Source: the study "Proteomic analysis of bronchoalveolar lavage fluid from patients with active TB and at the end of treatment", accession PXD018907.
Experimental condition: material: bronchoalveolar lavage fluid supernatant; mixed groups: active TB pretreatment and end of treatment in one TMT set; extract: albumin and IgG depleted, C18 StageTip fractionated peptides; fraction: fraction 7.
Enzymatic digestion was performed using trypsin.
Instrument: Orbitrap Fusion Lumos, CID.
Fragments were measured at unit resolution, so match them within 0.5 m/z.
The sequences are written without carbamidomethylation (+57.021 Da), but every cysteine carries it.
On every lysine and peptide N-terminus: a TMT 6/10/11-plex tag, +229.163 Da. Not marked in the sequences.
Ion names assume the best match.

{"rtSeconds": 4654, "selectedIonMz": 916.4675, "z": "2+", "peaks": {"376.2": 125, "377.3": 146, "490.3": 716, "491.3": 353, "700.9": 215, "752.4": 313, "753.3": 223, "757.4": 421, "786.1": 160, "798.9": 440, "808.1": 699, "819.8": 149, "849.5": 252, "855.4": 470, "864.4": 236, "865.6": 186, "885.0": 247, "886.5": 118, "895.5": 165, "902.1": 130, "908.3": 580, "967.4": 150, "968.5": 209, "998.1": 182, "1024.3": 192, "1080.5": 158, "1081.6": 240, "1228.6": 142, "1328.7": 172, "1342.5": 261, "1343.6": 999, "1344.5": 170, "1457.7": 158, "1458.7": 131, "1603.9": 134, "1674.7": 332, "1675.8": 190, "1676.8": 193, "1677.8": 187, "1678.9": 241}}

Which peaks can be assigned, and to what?
y2 490.3
parent-NH3^2 908.3
y4 752.4
b9 1342.5
b7 1080.5
b6 967.4
b1 377.3
y1 376.2

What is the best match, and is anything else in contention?
- FQCGNMIFDNK 0.99

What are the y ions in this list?
y1, y2 and y4.